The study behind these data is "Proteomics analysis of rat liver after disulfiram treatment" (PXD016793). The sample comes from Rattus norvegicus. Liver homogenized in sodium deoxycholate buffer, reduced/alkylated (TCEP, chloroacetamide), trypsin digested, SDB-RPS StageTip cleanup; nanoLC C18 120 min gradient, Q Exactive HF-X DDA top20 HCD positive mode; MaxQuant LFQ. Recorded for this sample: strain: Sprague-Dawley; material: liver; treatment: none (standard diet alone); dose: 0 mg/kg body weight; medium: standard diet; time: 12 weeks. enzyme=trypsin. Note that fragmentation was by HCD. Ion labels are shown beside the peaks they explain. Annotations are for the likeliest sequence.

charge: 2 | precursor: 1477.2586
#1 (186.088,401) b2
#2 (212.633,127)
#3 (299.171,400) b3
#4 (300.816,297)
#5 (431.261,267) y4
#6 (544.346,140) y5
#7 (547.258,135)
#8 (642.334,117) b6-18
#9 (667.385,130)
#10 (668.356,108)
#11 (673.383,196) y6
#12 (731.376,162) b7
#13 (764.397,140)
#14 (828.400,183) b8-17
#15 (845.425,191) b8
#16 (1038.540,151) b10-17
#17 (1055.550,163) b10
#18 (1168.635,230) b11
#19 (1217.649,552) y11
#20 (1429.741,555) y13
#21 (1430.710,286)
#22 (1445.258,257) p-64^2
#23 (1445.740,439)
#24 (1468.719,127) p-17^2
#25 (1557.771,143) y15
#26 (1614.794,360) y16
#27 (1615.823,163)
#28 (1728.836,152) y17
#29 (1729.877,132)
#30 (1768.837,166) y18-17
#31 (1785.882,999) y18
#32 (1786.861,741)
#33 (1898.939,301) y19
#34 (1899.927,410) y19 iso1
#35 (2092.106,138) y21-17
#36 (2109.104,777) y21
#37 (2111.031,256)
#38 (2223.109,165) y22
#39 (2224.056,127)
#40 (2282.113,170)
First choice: GQILTM[Oxidation]ANPIIGNGGAPDTTARDELGLNK
Match confidence: very strong, 99%
PTMs: oxidation on M6 | Theoretical neutral mass: 2952.4975 Da | Intensity explained: 70% | Bonds covered: 14 of 28 | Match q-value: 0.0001 | Protein match: Carbamoyl-phosphate synthase [ammonia], mitochondrial (Cps1, P07756) | Taxon: Rattus norvegicus